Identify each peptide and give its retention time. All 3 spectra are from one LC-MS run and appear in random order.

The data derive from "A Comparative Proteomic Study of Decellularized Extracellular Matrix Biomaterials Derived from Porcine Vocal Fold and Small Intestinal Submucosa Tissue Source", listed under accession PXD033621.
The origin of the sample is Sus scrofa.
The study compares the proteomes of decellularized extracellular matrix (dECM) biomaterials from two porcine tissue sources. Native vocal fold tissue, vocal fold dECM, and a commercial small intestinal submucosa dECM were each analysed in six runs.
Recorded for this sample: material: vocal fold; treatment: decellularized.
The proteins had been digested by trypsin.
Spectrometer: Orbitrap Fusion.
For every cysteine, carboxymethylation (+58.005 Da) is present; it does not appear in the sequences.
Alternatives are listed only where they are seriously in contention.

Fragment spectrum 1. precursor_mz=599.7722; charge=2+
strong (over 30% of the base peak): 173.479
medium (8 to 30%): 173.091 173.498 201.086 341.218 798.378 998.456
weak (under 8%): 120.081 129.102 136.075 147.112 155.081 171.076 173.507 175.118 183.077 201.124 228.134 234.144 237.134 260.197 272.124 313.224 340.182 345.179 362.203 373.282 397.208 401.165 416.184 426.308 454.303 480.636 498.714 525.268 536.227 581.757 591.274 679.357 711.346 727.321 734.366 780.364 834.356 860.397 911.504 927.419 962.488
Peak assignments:
y1+ +K	147.112
y2+ +S	234.144
y3+ +Q	362.203
y4+ +Y	525.268
y5+ +W	711.346
y6+ +S	798.378
y7+ +E	927.419
y8+ +A	998.456
b2+ +AE	201.086
b3+ +A	272.124
b4+ +E	401.165
y1-H2O+	129.102
y3-NH3+	345.179
y6-H2O+	780.364
b2-H2O+	183.077
a2+	173.091
Imm-Y	136.075
Leading candidate: AEAESWYQSK (confidence 0.99)
RT: 32.5 min

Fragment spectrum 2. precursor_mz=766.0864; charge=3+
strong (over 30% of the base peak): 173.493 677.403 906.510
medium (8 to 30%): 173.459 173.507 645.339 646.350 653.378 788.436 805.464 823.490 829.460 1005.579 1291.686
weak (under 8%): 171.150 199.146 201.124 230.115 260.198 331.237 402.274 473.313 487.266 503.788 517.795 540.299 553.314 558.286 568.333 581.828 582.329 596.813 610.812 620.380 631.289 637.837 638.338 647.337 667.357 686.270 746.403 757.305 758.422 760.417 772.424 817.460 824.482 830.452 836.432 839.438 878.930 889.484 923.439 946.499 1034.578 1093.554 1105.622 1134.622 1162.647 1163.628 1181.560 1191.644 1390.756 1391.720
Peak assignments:
y2+ +LK	260.198
y3+ +A	331.237
y4+ +A	402.274
y5+ +A	473.313
y6+ +F	620.380
y7+ +G	677.403
y8+ +Q	805.464
y9+ +T	906.510
y10+ +V	1005.579
y11+ +E	1134.622
y12+ +G	1191.644
b2+ +VV	199.146
b5+ +GFH	540.299
b6+ +I	653.378
b8+ +LG	823.490
b10+ +PN	1034.578
b10++	517.795
b11+ +A	1105.622
b11++	553.314
b12+ +G	1162.647
b12++	581.828
b13+ +E	1291.686
b13++	646.350
b14+ +V	1390.756
b15++ +T	746.403
y8-NH3+	788.436
y9-NH3+	889.484
b13-NH3++	637.837
a2+	171.150
prec-NH3+++	760.417
internal VT	201.124
internal TQ	230.115
b12++ isotope	582.329
b13-NH3++ isotope	638.338
Leading candidate: VVGFHILGPNAGEVTQGFAAALK (confidence 0.99)
Further peaks fit a co-eluting peptide: QLGCGWAISAPGSAR [z=2] - y5+ 487.266, y7+ 645.339, y8+ 758.422, y9+ 829.460
RT: 106.0 min

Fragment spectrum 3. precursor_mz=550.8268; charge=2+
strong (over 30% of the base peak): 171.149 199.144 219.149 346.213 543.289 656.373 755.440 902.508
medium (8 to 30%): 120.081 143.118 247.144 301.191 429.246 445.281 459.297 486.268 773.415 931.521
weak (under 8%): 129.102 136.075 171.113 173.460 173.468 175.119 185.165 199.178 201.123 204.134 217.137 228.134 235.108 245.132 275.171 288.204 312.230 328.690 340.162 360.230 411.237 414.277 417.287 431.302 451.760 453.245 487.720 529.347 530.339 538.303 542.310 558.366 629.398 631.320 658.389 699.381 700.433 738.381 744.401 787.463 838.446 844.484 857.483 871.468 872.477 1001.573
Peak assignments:
y2+ +GK	204.134
y3+ +A	275.171
y5+ +PG	429.246
y6+ +G	486.268
y7+ +G	543.289
y8+ +L	656.373
y8++	328.690
y9+ +V	755.440
y10+ +F	902.508
y10++	451.760
y11+ +V	1001.573
b2+ +VV	199.144
b3+ +F	346.213
b4+ +V	445.281
b5+ +L	558.366
y1-H2O+	129.102
a2+	171.149
a4+	417.287
prec-NH3++	542.310
internal LG-CO	143.118
internal LG	171.113
internal VF-CO	219.149
internal VF	247.144
internal FVL	360.230
internal VFVL	459.297
Imm-F	120.081
Leading candidate: VVFVLGGPGAGK (confidence 0.99)
Further peaks fit a co-eluting peptide: GGIVDEGALLR [z=2] - y1+ 175.119, b3+ 228.134, y2+ 288.204, y5+ 529.347, y6+ 658.389, y7+ 773.415
RT: 64.0 min